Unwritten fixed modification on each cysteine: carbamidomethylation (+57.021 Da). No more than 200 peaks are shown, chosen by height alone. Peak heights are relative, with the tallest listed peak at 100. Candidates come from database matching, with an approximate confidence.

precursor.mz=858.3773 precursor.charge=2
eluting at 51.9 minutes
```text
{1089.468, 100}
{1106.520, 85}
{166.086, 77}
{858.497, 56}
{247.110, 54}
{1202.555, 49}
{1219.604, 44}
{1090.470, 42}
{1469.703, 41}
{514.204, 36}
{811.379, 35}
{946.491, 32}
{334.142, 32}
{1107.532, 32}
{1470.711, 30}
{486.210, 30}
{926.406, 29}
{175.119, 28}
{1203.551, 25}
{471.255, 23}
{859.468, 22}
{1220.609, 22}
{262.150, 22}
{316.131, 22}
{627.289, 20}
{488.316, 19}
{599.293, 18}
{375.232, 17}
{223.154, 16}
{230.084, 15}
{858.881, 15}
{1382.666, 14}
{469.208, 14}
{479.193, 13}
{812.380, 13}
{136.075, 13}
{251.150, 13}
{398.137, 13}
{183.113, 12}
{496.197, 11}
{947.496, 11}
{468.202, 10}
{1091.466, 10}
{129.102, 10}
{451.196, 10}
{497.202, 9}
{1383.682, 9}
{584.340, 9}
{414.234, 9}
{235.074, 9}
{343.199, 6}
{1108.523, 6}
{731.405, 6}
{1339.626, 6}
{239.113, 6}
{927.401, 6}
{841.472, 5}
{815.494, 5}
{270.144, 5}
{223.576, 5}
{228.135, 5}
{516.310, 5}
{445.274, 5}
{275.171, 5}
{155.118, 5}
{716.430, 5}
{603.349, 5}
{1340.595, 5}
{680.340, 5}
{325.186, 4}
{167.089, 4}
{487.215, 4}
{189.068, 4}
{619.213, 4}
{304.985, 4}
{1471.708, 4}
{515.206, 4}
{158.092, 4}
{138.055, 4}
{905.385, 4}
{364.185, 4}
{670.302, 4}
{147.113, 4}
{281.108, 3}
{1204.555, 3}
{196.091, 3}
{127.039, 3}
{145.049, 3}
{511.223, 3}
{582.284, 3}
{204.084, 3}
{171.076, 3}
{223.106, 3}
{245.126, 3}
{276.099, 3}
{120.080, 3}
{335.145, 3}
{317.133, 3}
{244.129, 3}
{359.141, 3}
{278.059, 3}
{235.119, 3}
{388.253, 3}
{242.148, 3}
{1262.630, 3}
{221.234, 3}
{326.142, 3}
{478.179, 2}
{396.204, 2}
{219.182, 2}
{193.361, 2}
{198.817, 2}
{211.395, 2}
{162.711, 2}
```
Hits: {"MGSTHIYDMSTVMSR": 0.99}
Modified residues: none
Molecular formula: C70H114N20O24S3
Theoretical neutral mass: 1714.7477 Da
Error: -4.5 ppm
Explained intensity: 34%
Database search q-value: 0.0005
Protein: Splicing factor 3B subunit 2 (Sf3b2, Q3UJB0)
Position in protein: 783-797
Order not fixed by the main ion series: M1-G2, S10-M13
Peak assignments: y9 = 1089.47, y10 = 1202.56, y9 13C = 1090.47, b5 = 514.20, y7 = 811.38, a5 = 486.21, y8 = 926.41, y1 = 175.12, y10 13C = 1203.55, y2 = 262.15, b6 = 627.29, a6 = 599.29, y7 13C = 812.38, Imm-Y = 136.08, b5-H2O = 496.20, y9 13C2 = 1091.47, y11 = 1339.63, y6 = 680.34, a5 13C = 487.22, b2 = 189.07, b5 13C = 515.21, y1-NH3 = 158.09, b8 = 905.39, y11²⁺ = 670.30, y10 13C2 = 1204.56, y2-NH3 = 245.13, b3 = 276.10, b4-H2O = 359.14

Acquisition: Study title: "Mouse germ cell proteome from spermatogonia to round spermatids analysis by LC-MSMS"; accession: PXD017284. The sample under study is from Mus musculus. The sample: material: male germ cells; fraction: fraction 4. The digest was prepared with trypsin. MS/MS on Q Exactive HF, fragmentation by HCD.